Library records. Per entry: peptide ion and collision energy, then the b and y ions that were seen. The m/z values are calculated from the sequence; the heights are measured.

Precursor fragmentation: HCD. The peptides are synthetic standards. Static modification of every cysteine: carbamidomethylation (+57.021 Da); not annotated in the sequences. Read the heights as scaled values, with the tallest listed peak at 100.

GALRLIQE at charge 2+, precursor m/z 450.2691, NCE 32
129.066 / 11 "b(2)"; 148.060 / 39 "y(1)"; 199.629 / 2 "b(4)(2+)"; 242.150 / 6 "b(3)"; 256.171 / 4 "b(5)(2+)"; 276.119 / 9 "y(2)"; 398.251 / 45 "b(4)"; 511.335 / 63 "b(5)";
624.419 / 100 "b(6)"; 658.388 / 12 "y(5)"; 752.478 / 32 "b(7)"; 771.472 / 18 "y(6)"

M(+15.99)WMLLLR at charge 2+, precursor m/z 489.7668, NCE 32
175.119 / 26 "y(1)"; 288.203 / 14 "y(2)"; 334.122 / 18 "b(2)"; 401.287 / 25 "y(3)"; 465.162 / 14 "b(3)"; 514.371 / 55 "y(4)"; 578.247 / 1 "b(4)"; 645.412 / 100 "y(5)";
831.491 / 26 "y(6)"

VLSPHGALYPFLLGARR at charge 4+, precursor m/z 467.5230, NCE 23
175.119 / 2 "y(1)"; 213.160 / 17 "b(2)"; 300.192 / 2 "b(3)"; 310.527 / 4 "y(8)(3+)"; 465.288 / 16 "y(8)(2+)"; 490.949 / 89 "y(13)(3+)"; 523.300 / 28 "y(14)(3+)"; 534.303 / 2 "b(5)";
546.819 / 5 "y(9)(2+)"; 552.311 / 100 "y(15)(3+)"; 590.005 / 70 "y(16)(3+)"; 603.361 / 2 "y(10)(2+)"; 638.880 / 4 "y(11)(2+)"; 667.391 / 18 "y(12)(2+)"; 735.920 / 5 "y(13)(2+)"; 775.446 / 3 "b(8)";
784.446 / 4 "y(14)(2+)"; 938.509 / 2 "b(9)"

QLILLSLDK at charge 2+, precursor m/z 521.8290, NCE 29
147.113 / 41 "y(1)"; 242.150 / 36 "b(2)"; 262.140 / 24 "y(2)"; 355.234 / 17 "b(3)"; 375.224 / 15 "y(3)"; 462.256 / 70 "y(4)"; 575.340 / 81 "y(5)"; 688.424 / 100 "y(6)";
801.508 / 84 "y(7)"; 914.592 / 6 "y(8)"

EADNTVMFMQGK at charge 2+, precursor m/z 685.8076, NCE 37
147.113 / 14 "y(1)"; 201.087 / 10 "b(2)"; 204.134 / 56 "y(2)"; 332.193 / 50 "y(3)"; 463.233 / 82 "y(4)"; 531.205 / 10 "b(5)"; 610.302 / 58 "y(5)"; 741.342 / 100 "y(6)";
840.411 / 34 "y(7)"; 941.458 / 20 "y(8)"; 1055.501 / 7 "y(9)"; 1170.528 / 9 "y(10)"